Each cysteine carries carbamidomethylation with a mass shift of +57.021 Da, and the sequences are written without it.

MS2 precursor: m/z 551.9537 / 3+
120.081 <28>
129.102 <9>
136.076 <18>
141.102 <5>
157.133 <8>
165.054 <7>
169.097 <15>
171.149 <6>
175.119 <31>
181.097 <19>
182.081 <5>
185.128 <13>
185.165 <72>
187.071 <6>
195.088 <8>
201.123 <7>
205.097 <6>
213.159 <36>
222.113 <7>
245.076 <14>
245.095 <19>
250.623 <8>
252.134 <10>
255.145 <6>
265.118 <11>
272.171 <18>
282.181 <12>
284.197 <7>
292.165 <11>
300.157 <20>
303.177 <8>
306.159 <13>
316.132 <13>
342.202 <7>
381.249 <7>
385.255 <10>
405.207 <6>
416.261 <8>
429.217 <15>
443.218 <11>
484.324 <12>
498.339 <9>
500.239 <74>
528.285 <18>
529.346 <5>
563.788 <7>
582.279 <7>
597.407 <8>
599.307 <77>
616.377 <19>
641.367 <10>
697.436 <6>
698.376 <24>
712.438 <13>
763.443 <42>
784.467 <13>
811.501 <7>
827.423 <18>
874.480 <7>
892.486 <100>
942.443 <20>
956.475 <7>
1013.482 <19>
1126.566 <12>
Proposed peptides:
1) M[+15.9949]PAIVLADEVVGHMR (secure)
Mods: oxidation on M1
Chemical formula: C71H120N20O21S2
Theoretical neutral mass: 1652.8378 Da
Mass error: +0.9 ppm
Matched intensity: 62%
Bonds covered: 12 of 14
Source protein: OorA subunit of 2-oxoglutarate:acceptor oxidoreductase (COPRO5265_1079, B5Y9E3)
Residues: 161-175
Measured neutral mass: 1652.839 Da
Peak assignments: 141.102 [int(PA-CO)], 157.133 [int(AI-CO)], 169.097 [int(PA)], 175.119 [y1+], 181.097 [b2-CH4SO+], 185.128 [int(AI)], 185.165 [int(IV-CO)], 187.071 [int(AD)], 195.088 [int(GH)], 213.159 [int(IV)], 222.113 [y3++], 245.076 [int(DE)], 245.095 [b2+], 250.623 [y4++], 252.134 [b3-CH4SO+], 282.181 [int(PAI)], 284.197 [int(AIV)], 300.157 [y5++], 306.159 [y2+], 316.132 [b3+], 381.249 [int(PAIV)], 405.207 [y7-H2O++], 429.217 [b4+], 443.218 [y3+], 500.239 [y4+], 528.285 [b5+], 563.788 [y10++], 582.279 [y5-NH3+], 599.307 [y5+], 641.367 [b6+], 698.376 [y6+], 827.423 [prec++], 942.443 [y8+], 956.475 [b9+], 1013.482 [y9+], 1126.566 [y10+]

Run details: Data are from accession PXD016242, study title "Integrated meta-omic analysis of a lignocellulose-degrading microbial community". Experimental condition: organism: SEM1b microbial consortium (Ruminiclostridium thermocellum, Coprothermobacter proteolyticus, Methanothermobacter thermautotrophicus and others); material: cells from culture; medium: spruce cellulose medium; time: 13 h. Proteolysis: trypsin. The instrument in this experiment was Q Exactive; ions were fragmented by HCD.